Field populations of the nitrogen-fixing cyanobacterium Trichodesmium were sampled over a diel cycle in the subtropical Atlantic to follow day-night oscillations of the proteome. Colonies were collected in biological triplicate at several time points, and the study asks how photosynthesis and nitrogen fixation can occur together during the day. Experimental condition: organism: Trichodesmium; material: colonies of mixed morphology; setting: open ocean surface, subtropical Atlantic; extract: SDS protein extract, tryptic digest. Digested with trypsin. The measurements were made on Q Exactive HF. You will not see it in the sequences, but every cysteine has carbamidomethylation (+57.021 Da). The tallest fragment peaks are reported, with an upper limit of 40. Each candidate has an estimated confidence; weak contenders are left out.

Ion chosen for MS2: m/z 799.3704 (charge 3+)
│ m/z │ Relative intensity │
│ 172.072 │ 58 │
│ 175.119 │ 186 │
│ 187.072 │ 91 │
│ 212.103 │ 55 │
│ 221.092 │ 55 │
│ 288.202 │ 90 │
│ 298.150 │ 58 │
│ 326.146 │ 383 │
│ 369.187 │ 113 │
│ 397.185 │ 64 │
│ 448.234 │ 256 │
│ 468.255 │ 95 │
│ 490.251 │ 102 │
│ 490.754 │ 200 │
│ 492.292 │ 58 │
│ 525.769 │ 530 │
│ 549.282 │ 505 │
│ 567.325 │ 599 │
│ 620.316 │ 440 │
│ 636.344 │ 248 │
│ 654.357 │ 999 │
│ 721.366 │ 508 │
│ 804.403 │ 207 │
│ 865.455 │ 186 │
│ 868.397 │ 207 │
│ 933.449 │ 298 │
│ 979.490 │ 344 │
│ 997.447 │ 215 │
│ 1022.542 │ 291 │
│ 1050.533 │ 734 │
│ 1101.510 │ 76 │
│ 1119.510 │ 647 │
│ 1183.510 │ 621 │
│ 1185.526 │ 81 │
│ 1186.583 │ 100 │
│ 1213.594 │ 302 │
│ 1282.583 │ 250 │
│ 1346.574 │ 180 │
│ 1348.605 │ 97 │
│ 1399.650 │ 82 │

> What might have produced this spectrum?
RPDVVSPGGNAYGEEM[+15.9949]TATCLR
Estimated confidence: 99%
Also possible: nothing close

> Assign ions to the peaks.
[(172.072, "GN internal"), (175.119, "y1"), (187.072, "GE internal"), (212.103, "PGG internal"), (221.092, "YG internal"), (288.202, "y2"), (326.146, "PGGN internal"), (369.187, "b3"), (397.185, "PGGNA internal"), (448.234, "y3"), (468.255, "b4"), (490.251, "b10^2+"), (525.769, "b11^2+"), (549.282, "y4"), (567.325, "b5"), (620.316, "y5"), (636.344, "b6-H2O"), (654.357, "b6"), (721.366, "y6"), (804.403, "y7-CH4SO"), (865.455, "b9"), (868.397, "y7"), (933.449, "y8-CH4SO"), (979.490, "b10"), (997.447, "y8"), (1022.542, "a11"), (1050.533, "b11"), (1119.510, "y10-CH4SO"), (1183.510, "y10"), (1213.594, "b12"), (1346.574, "y11"), (1399.650, "b14")]